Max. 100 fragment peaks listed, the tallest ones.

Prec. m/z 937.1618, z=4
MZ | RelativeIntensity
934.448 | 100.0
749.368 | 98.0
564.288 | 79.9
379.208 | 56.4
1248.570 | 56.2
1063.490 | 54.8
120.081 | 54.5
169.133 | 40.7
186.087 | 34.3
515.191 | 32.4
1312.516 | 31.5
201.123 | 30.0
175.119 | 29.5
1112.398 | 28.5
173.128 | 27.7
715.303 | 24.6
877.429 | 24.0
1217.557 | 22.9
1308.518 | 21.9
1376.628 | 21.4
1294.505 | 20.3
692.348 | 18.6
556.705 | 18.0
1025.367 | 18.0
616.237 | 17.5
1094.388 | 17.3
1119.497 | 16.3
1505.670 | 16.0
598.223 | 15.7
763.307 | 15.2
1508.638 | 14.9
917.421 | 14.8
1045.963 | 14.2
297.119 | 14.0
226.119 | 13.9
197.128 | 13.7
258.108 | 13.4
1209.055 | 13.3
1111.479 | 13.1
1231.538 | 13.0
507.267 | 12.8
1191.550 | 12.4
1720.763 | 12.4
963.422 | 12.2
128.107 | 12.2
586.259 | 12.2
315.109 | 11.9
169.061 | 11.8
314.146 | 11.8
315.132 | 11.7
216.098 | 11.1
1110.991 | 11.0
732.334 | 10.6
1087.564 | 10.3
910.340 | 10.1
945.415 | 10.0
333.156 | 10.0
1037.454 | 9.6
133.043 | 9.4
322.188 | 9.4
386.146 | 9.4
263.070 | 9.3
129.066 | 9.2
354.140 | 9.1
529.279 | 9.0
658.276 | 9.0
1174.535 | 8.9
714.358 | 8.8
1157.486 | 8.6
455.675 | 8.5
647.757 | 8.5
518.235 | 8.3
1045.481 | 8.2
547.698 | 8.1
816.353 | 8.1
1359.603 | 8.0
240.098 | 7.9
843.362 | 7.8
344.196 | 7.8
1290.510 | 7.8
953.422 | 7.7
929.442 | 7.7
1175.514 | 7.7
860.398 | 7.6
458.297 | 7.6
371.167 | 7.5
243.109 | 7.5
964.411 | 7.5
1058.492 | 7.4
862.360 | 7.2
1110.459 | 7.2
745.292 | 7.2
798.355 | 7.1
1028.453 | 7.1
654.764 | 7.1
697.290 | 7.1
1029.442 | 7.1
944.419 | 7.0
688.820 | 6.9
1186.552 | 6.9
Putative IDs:
* VTPGC[+57.0215]AETFM[+15.9949]DSPVFGQGQSQEQGQEGQGQGQGFR (confident)
Chemical formula: C155H233N47O58S2 | Calculated mass: 3744.6169 Da | Precursor mass error: +0.3 ppm | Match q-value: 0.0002 | Neutral mass: 3744.618 Da | Order not shown by the fragments: V1-T2, P3-A6, D11-S12, P13-V14, G16-Q17, G18-Q19, S20-Q21
Peak identities:
  120.081 immonium F
  133.043 immonium C(cam)
  169.133 int. PV-CO
  173.128 a2
  175.119 y1
  186.087 int. GQ
  197.128 int. PV
  201.123 b2
  216.098 int. QS
  240.098 int. QE-H2O
  243.109 int. GQG
  258.108 int. QE
  263.070 int. M[+15.9949]D
  297.119 int. EQG-H2O
  314.146 int. QGQ
  315.109 int. PGC[+57.0215]
  315.132 int. EQG
  322.188 y2
  333.156 int. FGQ
  344.196 int. PVF
  371.167 int. GQGQ
  379.208 y3
  386.146 int. PGC[+57.0215]A
  507.267 y4
  515.191 int. PGC[+57.0215]AE
  529.279 int. PVFGQ
  564.288 y5
  586.259 b6
  616.237 int. PGC[+57.0215]AET
  688.820 y13(2+)
  692.348 y6
  697.290 b7-H2O
  715.303 b7
  732.334 y7-NH3
  749.368 y7
  816.353 b8
  860.398 y8-NH3
  877.429 y8
  917.421 y9-NH3
  934.448 y9
  944.419 y18-H2O(2+)
  945.415 b9-H2O
  953.422 y18(2+)
  963.422 b9
  1037.454 y20-NH3(2+)
  1045.481 y10-H2O
  1045.963 y20(2+)
  1063.490 y10
  1110.459 b10
  1110.991 y21-NH3(2+)
  1119.497 y21(2+)
  1191.550 y11
  1209.055 y23-NH3(2+)
  1217.557 y23(2+)
  1231.538 y12-NH3
  1248.570 y12
  1294.505 b12-H2O
  1312.516 b12
  1359.603 y13-NH3
  1376.628 y13
  1505.670 y14
  1508.638 b14
  1720.763 y16

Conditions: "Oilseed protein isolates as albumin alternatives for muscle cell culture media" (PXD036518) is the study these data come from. Recorded for this sample: organism: Brassica napus; material: rapeseed protein isolate; extract: alkaline extraction, acid precipitation, soluble at pH 7.2, ultrafiltration 3 kDa. The peptides result from digestion with trypsin. Mass spectrometer: Orbitrap Exploris 480. Fragmentation method: HCD.